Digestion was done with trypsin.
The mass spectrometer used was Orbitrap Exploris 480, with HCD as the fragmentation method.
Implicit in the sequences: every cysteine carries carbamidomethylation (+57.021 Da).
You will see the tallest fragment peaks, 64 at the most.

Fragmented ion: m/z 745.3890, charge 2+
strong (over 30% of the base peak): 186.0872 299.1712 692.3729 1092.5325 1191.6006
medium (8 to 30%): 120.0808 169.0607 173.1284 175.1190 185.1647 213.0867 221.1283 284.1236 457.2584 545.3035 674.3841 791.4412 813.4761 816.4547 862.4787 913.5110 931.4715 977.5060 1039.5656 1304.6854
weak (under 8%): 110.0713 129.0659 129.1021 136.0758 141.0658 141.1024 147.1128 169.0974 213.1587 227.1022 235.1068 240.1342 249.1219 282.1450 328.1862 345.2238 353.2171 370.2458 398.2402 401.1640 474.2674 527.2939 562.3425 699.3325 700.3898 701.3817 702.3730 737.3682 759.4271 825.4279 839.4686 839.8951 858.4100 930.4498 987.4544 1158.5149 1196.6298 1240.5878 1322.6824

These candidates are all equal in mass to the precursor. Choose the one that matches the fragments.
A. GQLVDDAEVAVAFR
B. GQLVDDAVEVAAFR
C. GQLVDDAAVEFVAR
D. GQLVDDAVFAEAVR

Candidate D. Matched b and y ions per candidate: 11 for A, 12 for B, 12 for C and 15 for D.

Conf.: 0.99
Annotated peaks:
m/z 120.08: Imm-F
m/z 169.06: b2-NH3
m/z 175.12: y1
m/z 185.16: internal LV-CO
m/z 186.09: b2
m/z 213.16: internal LV
m/z 282.15: b3-NH3
m/z 299.17: b3
m/z 328.19: internal LVD
m/z 345.22: y3
m/z 370.25: a4
m/z 398.24: b4
m/z 401.16: internal VDDA
m/z 474.27: y4
m/z 527.29: y5-H2O
m/z 545.30: y5
m/z 692.37: y6
m/z 699.33: b7
m/z 791.44: y7
m/z 862.48: y8
m/z 977.51: y9
m/z 1092.53: y10
m/z 1191.60: y11
m/z 1304.69: y12
Probable co-eluting peptide: KLEITDLPEPDAPAAGEVTLR, charge 3, m/z 745.73; its peaks: y6 674.38, b6 700.39, b7 813.48, y8 816.45, y9 913.51, b9 1039.57, y12 1196.63, b12 1322.68